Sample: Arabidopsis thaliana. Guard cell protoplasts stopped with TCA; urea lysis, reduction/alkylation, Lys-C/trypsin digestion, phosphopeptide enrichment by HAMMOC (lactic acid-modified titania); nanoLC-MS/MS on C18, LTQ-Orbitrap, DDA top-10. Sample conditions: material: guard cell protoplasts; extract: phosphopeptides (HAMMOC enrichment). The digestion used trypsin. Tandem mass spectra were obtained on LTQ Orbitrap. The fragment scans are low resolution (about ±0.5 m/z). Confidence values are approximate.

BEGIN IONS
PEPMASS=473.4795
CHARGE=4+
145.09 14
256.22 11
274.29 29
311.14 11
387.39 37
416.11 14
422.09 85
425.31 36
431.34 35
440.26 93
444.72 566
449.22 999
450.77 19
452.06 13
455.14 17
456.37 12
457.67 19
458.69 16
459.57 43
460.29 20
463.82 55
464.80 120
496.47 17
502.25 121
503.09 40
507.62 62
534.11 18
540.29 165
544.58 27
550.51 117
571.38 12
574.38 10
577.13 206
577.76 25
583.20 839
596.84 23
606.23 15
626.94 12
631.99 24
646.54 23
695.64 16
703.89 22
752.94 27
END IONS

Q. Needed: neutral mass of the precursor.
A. 1889.889 Da [(m/z − 1.00728) × 4].

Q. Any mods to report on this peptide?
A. Yes, it bears phosphorylation on S11.

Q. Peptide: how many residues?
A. Residue count: 16.

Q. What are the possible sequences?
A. GSELDHIKNES(+79.97)VDLVR (prob. 85%); alternatively GS(+79.97)ELDHIKNESVDLVR (prob. 15%)

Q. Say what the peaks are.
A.
parent-H3PO4++++ 449.22
b5 or y4 502.25
y13+++ or b14+++ 540.29
y14-H3PO4+++ 550.51
y14+++ 583.20
b11-H3PO4++ 596.84

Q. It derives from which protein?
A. Plasma membrane ATPase (HA5, A0A1P8B2Y6), residues 46 to 61; number of other genes with the same peptide: 2.

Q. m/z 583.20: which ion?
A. Ion: y14+++. m/z: 583.20. Corresponds to the last 14 residues (ELDHIKNESVDLVR), charge 3+.

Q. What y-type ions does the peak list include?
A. y14.